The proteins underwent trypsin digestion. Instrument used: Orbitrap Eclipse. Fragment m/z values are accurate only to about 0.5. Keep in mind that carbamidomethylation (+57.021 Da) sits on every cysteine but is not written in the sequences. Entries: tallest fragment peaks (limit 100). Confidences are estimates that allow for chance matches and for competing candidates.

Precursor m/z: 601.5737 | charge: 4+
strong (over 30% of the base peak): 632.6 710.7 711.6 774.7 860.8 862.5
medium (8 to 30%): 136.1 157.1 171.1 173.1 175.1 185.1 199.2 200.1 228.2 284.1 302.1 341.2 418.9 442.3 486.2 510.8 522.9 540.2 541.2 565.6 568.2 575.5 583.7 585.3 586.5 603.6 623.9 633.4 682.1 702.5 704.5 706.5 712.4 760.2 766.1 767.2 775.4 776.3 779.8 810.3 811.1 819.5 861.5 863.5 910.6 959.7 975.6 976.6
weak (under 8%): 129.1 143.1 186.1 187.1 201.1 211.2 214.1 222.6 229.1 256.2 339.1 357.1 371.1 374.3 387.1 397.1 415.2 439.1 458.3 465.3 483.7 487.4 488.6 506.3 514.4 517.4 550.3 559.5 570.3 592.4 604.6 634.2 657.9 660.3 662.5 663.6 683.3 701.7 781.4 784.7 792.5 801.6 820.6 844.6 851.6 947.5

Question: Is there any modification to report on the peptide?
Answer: No.

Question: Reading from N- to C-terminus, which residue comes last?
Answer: That is arginine (R).

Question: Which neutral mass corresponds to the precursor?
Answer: Subtract 1.00728 from the m/z and multiply the result by 4: 2402.266 Da.

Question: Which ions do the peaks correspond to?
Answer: 175.1 -> y1 +R | 418.9 -> y7 2+ | 632.6 -> y11 2+ | 682.1 -> y12 2+ +V | 710.7 -> y13 2+ +G | 774.7 -> y14 2+ +Q | 860.8 -> y16 2+ +TA | 959.7 -> y18 2+ +VV | 173.1 -> b2 +DG | 302.1 -> b3 +E | 415.2 -> b4 +I | 486.2 -> b5 +A | 585.3 -> b6 +V | 947.5 -> y8-H2O | 811.1 -> b17-H2O 2+ | 861.5 -> b18-H2O 2+ | 487.4 -> b5 M+1

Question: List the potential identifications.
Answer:
* DGEIAVVTAQGVGQLEATRPVHR	0.99

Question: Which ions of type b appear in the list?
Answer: b2, b3, b4, b5 and b6.